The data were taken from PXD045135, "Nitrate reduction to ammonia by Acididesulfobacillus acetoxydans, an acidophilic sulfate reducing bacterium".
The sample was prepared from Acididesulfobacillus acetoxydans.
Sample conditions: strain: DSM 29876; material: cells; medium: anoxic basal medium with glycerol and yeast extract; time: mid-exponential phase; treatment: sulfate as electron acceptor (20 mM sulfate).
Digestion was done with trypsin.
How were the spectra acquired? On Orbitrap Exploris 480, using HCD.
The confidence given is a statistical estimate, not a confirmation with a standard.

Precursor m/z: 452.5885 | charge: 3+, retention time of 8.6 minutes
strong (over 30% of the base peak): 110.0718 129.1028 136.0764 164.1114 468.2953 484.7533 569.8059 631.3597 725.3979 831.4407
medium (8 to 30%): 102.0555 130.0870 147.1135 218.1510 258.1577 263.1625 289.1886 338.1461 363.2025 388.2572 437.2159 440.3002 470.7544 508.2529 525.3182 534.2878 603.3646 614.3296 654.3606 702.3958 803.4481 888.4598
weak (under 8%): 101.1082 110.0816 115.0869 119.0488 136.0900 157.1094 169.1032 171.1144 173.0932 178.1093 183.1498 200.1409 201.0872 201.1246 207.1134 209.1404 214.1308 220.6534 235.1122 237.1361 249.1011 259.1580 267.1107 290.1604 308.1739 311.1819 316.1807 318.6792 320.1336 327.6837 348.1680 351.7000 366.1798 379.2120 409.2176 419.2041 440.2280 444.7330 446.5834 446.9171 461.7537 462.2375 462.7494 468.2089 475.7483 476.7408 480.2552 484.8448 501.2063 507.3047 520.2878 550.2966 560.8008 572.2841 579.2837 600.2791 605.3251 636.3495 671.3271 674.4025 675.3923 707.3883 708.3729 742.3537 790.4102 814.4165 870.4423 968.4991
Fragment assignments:
imm(K)	101.1082
imm(E)	102.0555
imm(H)	110.0718
y1-H2O+	129.1028
y1-NH3+	130.0870
imm(Y)	136.0764
y1+	147.1135
b3-H2O++	169.1032
internal VA	171.1144
internal AE-CO	173.0932
b3++	178.1093
y2-H2O+	200.1409
internal AE	201.0872
y2-NH3+	201.1246
internal HV-CO	209.1404
y2+	218.1510
internal HV	237.1361
internal EH-H2O	249.1011
b2+	258.1577
y5++	263.1625
internal EH	267.1107
y3+	289.1886
internal HVA	308.1739
b5++	316.1807
y6-H2O++	318.6792
y6++	327.6837
internal AEH	338.1461
internal EHV-H2O	348.1680
b6++	351.7000
y7++	363.2025
internal EHV	366.1798
internal HVAA	379.2120
y4+	388.2572
internal AEHV	437.2159
a4+	440.3002
y8++	444.7330
precursor-H2O+++	446.5834
precursor-NH3+++	446.9171
b4+	468.2953
b8-H2O++	475.7483
b8++	484.7533
y5+	525.3182
b9++	534.2878
b10-H2O++	560.8008
b10++	569.8059
a5+	603.3646
b11++	605.3251
b5-NH3+	614.3296
b5+	631.3597
y6-H2O+	636.3495
y6+	654.3606
a6+	674.4025
b6+	702.3958
y7-H2O+	707.3883
y7-NH3+	708.3729
y7+	725.3979
a7+	803.4481
b7-NH3+	814.4165
b7+	831.4407
y8+	888.4598
b8+	968.4991
Proposed peptide: RTPLYAEHVAAK 99%
PTMs: none; Calculated mass: 1354.7357 Da; Mass error: +5.8 ppm; Explained intensity: 86%; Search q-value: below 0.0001; Protein match: Aminomethyltransferase (gcvT, A0A8S0WQU4); Residues: 6-17; Species: Acididesulfobacillus acetoxydans